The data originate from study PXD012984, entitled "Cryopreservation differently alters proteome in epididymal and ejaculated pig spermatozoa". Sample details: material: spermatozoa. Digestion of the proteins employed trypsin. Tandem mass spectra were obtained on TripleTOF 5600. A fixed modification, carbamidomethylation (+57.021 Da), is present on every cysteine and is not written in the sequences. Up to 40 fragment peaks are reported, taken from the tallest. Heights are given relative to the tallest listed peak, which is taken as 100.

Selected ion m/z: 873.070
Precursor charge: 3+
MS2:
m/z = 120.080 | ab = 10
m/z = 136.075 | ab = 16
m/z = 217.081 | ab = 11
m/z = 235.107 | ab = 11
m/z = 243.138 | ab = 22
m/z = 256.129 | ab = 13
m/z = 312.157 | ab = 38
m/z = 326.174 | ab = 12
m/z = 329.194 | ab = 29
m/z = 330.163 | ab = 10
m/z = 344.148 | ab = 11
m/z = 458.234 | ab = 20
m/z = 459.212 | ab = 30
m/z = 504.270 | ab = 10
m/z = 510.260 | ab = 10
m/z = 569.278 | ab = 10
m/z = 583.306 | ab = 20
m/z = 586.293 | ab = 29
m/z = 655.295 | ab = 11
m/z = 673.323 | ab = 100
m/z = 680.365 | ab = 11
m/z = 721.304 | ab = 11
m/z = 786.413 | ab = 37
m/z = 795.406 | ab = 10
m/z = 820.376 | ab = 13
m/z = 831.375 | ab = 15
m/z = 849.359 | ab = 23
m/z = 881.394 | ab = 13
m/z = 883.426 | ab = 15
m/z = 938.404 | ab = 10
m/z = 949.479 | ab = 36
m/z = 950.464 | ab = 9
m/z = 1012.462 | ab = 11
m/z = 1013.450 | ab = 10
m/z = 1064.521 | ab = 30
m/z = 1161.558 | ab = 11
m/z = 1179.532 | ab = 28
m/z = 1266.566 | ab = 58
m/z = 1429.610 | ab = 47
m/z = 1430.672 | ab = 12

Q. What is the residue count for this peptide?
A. Its length is 23 residues.

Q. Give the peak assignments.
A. 329.19 is y3 | 458.23 is y4 | 586.29 is y5 | 673.32 is y6 | 786.41 is y7 | 949.48 is y8 | 1064.52 is y9 | 1179.53 is y10 | 1266.57 is y11 | 1429.61 is y12 | 217.08 is b2 | 330.16 is b3 | 459.21 is b4 | 820.38 is b7 | 569.28 is y5-NH3 | 312.16 is b3-H2O | 655.30 is b6-H2O | 256.13 is int. PAS | 344.15 is int. EVD | 120.08 is Imm-F | 136.08 is Imm-Y

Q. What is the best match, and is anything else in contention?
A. DTLEVDFPASLYSDDYLSQEGPR
How sure: very high, 99%
Lower-ranked matches: -

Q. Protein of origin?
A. Tektin bundle interacting protein 1 (A0A8D0M0G6), residues 16 to 38; the same sequence is also encoded elsewhere (other genes: 1).

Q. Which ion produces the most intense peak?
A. The signal at m/z 673.323 is annotated y6: the last 6 residues (SQEGPR), charge 1+.

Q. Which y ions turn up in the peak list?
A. y3, y4, y5, y6, y7, y8, y9, y10, y11 and y12.

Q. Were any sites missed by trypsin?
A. There are none.